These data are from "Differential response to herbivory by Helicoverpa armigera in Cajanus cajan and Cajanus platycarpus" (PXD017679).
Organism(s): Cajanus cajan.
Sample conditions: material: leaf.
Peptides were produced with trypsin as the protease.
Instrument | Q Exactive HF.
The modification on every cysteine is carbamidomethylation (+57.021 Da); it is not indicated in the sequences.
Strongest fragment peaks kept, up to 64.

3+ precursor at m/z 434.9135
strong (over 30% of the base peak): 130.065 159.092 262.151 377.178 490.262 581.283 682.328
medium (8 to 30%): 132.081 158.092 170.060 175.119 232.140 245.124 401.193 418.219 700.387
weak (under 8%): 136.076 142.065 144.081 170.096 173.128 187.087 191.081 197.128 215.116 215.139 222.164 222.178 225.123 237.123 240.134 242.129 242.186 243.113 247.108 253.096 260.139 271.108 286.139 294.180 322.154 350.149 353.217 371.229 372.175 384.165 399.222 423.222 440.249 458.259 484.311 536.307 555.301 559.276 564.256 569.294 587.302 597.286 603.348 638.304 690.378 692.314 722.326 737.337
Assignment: LKEIESIIDSR
Chance of being right: 99%
Mods: none
Elemental formula: C56H99N15O20
Calculated mass: 1301.7191 Da
Backbone bonds with an ion: 9 of 10
Protein match: Lipoxygenase (KK1_043046, A0A151R074)
Precursor neutral mass: 1301.719 Da
Fragment assignments:
- 158.092: y(1)-NH3
- 175.119: y(1)
- 237.123: y(4)-NH3^2
- 242.186: b(2)
- 245.124: y(2)-NH3
- 262.151: y(2)
- 353.217: b(3)-H2O
- 371.229: b(3)
- 372.175: int(EIE)
- 377.178: y(3)
- 484.311: b(4)
- 490.262: y(4)
- 603.348: y(5)
- 690.378: y(6)
- 700.387: b(6)